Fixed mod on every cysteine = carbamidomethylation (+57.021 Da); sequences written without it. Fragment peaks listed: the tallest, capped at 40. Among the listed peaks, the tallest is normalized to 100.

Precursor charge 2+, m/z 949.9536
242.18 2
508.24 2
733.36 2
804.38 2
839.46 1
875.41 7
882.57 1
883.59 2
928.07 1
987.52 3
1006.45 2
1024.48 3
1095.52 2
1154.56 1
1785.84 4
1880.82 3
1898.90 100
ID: LKDDFNAAMGSLQETMK (confidence 0.90)
Formula: C80H131N21O28S2 | Calculated monoisotopic mass: 1897.8914 Da | Mass error: +0.7 ppm | Explained intensity: 86% | From protein: Chemoreceptor McpA (mcpA, Q00986) | Position in protein: 333-349
Peak labels:
b2+	242.18
y4+	508.24
b6+	733.36
b7+	804.38
b9+	1006.45
y9+	1024.48
y10+	1095.52
y16+	1785.84
precursor+	1898.90

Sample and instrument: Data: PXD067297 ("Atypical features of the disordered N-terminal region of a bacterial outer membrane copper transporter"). The sample was prepared from Caulobacter vibrioides NA1000. Recorded for this sample: strain: NA1000; medium: PYE. The protease used was trypsin. The data come from timsTOF Pro.